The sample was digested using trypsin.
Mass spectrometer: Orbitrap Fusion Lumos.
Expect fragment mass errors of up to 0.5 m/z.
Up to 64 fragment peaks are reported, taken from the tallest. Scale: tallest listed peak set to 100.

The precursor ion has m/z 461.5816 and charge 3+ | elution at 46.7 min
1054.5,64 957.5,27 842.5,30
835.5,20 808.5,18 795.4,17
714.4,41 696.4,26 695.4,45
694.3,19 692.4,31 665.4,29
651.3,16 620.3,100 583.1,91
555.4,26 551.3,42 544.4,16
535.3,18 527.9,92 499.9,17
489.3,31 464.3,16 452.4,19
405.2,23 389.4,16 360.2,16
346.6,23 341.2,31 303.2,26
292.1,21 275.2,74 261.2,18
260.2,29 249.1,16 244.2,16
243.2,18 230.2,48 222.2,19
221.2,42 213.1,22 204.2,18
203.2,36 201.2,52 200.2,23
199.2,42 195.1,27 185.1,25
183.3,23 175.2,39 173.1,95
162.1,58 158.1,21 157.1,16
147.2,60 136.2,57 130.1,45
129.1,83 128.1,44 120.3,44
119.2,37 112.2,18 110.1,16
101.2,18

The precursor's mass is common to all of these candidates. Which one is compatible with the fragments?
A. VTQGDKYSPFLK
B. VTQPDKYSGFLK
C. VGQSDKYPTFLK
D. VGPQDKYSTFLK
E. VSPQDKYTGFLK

Option B. Matched b and y ions: 7 for A, 12 for B, 7 for C, 5 for D and 5 for E.

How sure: 0.99
Peak identities: imm F (120.3), y1-H2O (129.1), imm Y (136.2), y1 (147.2), a2 (173.1), b2-H2O (183.3), b2 (201.2), y2-NH3 (243.2), y2 (260.2), y4 (464.3), y9 2+ (527.9), y5 (551.3), b6-H2O (651.3), y6 (714.4), y7 (842.5), y8 (957.5), y9 (1054.5)